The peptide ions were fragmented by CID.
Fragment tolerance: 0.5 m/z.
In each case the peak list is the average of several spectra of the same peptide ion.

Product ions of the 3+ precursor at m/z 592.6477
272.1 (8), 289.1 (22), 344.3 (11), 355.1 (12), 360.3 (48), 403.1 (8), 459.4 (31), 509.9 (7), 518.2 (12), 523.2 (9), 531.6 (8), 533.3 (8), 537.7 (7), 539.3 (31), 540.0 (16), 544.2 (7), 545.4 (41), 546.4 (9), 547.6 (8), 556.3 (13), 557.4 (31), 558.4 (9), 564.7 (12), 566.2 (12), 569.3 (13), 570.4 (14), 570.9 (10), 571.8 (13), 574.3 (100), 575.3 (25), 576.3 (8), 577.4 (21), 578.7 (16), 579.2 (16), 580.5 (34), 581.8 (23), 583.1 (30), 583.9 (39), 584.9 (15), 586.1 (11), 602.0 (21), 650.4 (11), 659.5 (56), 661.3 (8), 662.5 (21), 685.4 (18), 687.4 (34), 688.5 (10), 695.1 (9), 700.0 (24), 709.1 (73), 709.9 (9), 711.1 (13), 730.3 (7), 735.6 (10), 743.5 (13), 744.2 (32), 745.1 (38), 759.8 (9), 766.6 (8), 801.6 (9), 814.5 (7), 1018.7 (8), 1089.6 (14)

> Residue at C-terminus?
Arginine [R].

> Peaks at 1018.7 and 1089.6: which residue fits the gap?
Gap 70.9: alanine (A), residue mass 71.0.

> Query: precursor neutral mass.
Multiplying (m/z − 1.00728) by 3 gives a neutral mass of 1774.921 Da.

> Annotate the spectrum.
289.1: y2
360.3: y3
459.4: y4
574.3: y5
687.4: y6
344.3: y6(2+)
566.2: y11(2+)
730.3: y14(2+)
569.3: y16(3+)
1018.7: b10
509.9: b10(2+)
1089.6: b11
545.4: b11(2+)
602.0: b12(2+)
659.5: b13(2+)
709.1: b14(2+)
744.2: b15(2+)
801.6: b16(2+)
556.3: y5-H2O
814.5: b8-H2O
650.4: b13-H2O(2+)
700.0: b14-H2O(2+)
735.6: b15-H2O(2+)
575.3: y5 iso1
688.5: y6 iso1

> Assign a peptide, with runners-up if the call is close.
AFVKLSADADALDVANR
Est. probability: 99%

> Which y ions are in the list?
y2, y3, y4, y5, y6, y11, y14 and y16.

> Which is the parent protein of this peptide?
Large ribosomal subunit protein uL23A (rpl2501, Q10330), residues 121 to 137 (shared; other genes: 1).

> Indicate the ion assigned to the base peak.
m/z 574.3, ion y5, the last 5 residues (DVANR), charge 1+.

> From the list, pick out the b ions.
b10, b11, b12, b13, b14, b15 and b16.